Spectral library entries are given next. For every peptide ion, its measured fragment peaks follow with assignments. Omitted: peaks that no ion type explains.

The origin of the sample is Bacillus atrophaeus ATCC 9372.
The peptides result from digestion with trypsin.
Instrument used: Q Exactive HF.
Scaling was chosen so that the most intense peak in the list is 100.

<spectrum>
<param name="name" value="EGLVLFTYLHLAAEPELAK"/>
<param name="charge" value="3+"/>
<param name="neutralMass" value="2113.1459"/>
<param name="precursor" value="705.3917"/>
<msms>
  <p mass="147.112" h="29" ann="y1"/>
  <p mass="169.061" h="27" ann="b2-H2O"/>
  <p mass="185.165" h="49" ann="int(LV-CO)"/>
  <p mass="187.071" h="64" ann="b2"/>
  <p mass="201.123" h="10" ann="y2-NH3"/>
  <p mass="213.159" h="37" ann="int(LV)"/>
  <p mass="215.138" h="22" ann="int(EL-CO)"/>
  <p mass="218.150" h="30" ann="y2"/>
  <p mass="221.127" h="9" ann="int(FT-CO)"/>
  <p mass="225.123" h="12" ann="int(EL-H2O)"/>
  <p mass="227.102" h="16" ann="int(EP)"/>
  <p mass="233.164" h="11" ann="int(LF-CO)"/>
  <p mass="243.133" h="8" ann="int(EL)"/>
  <p mass="249.122" h="10" ann="int(FT)"/>
  <p mass="251.150" h="18" ann="int(LH)"/>
  <p mass="261.158" h="12" ann="int(LF)"/>
  <p mass="265.117" h="8" ann="int(TY)"/>
  <p mass="270.180" h="11" ann="int(GLV)"/>
  <p mass="272.160" h="15" ann="a3"/>
  <p mass="282.145" h="27" ann="b3-H2O"/>
  <p mass="300.155" h="84" ann="b3"/>
  <p mass="314.170" h="8" ann="int(ELA)"/>
  <p mass="322.186" h="9" ann="int(HLA)"/>
  <p mass="331.233" h="20" ann="y3"/>
  <p mass="340.186" h="14" ann="int(PEL)"/>
  <p mass="362.206" h="11" ann="int(LFT)"/>
  <p mass="371.230" h="20" ann="a4"/>
  <p mass="381.212" h="71" ann="b4-H2O"/>
  <p mass="399.220" h="17" ann="b4"/>
  <p mass="411.221" h="9" ann="int(PELA)"/>
  <p mass="414.214" h="8" ann="int(YLH)"/>
  <p mass="515.262" h="8" ann="int(TYLH)"/>
  <p mass="539.799" h="42" ann="y10++"/>
  <p mass="557.329" h="85" ann="y5"/>
  <p mass="596.335" h="11" ann="y11++"/>
  <p mass="677.866" h="12" ann="y12++"/>
  <p mass="686.372" h="15" ann="y6"/>
  <p mass="728.398" h="35" ann="y13++"/>
  <p mass="757.408" h="37" ann="y7"/>
  <p mass="792.915" h="13" ann="y14-H2O++"/>
  <p mass="801.927" h="66" ann="y14++"/>
  <p mass="828.445" h="100" ann="y8"/>
  <p mass="858.470" h="72" ann="y15++"/>
  <p mass="908.004" h="22" ann="y16++"/>
  <p mass="941.530" h="75" ann="y9"/>
  <p mass="1078.589" h="83" ann="y10"/>
</msms>
</spectrum>
ID confidence: high